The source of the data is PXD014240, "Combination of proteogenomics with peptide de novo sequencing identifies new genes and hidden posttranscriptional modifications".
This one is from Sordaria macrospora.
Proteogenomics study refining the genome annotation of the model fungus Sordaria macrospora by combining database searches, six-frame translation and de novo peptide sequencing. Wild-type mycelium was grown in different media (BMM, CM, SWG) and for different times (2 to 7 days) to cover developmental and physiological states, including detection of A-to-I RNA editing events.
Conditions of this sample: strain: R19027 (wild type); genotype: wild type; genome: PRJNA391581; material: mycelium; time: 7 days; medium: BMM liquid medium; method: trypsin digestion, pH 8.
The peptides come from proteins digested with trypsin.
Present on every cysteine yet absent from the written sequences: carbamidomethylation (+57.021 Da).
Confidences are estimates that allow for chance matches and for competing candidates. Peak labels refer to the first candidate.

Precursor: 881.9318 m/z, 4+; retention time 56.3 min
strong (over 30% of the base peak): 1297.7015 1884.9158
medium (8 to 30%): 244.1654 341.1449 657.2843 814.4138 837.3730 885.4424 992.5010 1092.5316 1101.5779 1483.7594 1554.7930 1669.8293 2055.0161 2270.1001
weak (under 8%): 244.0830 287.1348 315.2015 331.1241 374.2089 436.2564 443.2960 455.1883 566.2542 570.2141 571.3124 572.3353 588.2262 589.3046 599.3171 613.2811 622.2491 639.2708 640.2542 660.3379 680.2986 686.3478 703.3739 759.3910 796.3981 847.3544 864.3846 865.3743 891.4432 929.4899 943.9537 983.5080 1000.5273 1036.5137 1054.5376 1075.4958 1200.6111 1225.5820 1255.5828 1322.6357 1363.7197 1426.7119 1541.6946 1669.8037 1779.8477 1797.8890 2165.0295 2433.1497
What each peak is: 244.1654: y2; 287.1348: internal SQA; 315.2015: y3; 331.1241: internal SQD; 341.1449: internal PNE; 374.2089: internal PLY; 436.2564: internal PGAPL; 443.2960: y4; 455.1883: internal NPNE; 566.2542: internal PNEPGA; 572.3353: y5; 599.3171: internal PGAPLY; 613.2811: internal PVTADE; 639.2708: b6-H2O; 640.2542: b6-NH3; 657.2843: b6; 864.3846: b9-H2O; 865.3743: b9-NH3; 929.4899: y8; 983.5080: y9-NH3; 992.5010: y19²⁺; 1000.5273: y9; 1075.4958: b11-NH3; 1092.5316: b11; 1101.5779: y10; 1255.5828: b12; 1297.7015: y12; 1483.7594: y14; 1541.6946: b15; 1554.7930: y15; 1669.8293: y16; 1779.8477: y17-H2O; 1797.8890: y17; 1884.9158: y18; 2055.0161: y20; 2165.0295: y21-H2O; 2270.1001: y22; 2433.1497: y23
Potential peptides: {"TTNPNEPGAPLYSQAVSQDAGEPVTADEIEKAPK": "99%"}
Elemental formula: C151H238N40O57; Error: +0.7 ppm; Cleavages seen: 18 of 33; Organism: Sordaria macrospora; Order taken from the database: T1-E6, P7-L11, S13-Q14, G21-E22, P23-V24, D27-I29, P33-K34